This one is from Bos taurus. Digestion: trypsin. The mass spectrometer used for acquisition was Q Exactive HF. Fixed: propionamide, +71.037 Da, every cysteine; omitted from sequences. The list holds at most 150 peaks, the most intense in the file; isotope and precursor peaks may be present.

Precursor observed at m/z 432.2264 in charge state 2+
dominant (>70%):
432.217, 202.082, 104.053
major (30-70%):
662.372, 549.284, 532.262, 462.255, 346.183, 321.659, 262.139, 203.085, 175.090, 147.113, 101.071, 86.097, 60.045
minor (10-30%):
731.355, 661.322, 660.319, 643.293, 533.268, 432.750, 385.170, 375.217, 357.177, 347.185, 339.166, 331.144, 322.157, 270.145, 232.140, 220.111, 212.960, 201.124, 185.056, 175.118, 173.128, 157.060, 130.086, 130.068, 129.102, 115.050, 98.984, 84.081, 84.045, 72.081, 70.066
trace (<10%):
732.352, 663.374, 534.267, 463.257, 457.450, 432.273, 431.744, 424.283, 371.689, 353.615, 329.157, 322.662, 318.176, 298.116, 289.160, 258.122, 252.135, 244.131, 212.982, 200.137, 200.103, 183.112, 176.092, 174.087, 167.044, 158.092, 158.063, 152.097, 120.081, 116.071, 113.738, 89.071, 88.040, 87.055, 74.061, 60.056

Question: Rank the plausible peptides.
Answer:
- SNLSSLDK, probability 99%

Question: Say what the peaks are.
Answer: 60.045 -> a1+; 84.081 -> imm. K-NH3; 86.097 -> imm. L/I; 87.055 -> imm. N; 88.040 -> imm. D; 129.102 -> y1-H2O+; 130.086 -> y1-NH3+; 147.113 -> y1+; 174.087 -> a2+; 185.056 -> b2-NH3+; 202.082 -> b2+; 203.085 -> b2+ isotope; 244.131 -> y2-H2O+; 262.139 -> y2+; 385.170 -> b4-NH3+; 462.255 -> y4+; 463.257 -> y4+ isotope; 532.262 -> y5-NH3+; 533.268 -> y5-NH3+ isotope; 534.267 -> y5-NH3+ 2nd isotope; 549.284 -> y5+; 662.372 -> y6+; 663.374 -> y6+ isotope

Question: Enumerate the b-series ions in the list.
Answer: b2.

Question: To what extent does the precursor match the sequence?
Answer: The m/z calculates to 432.2271, so the error is -1.6 ppm.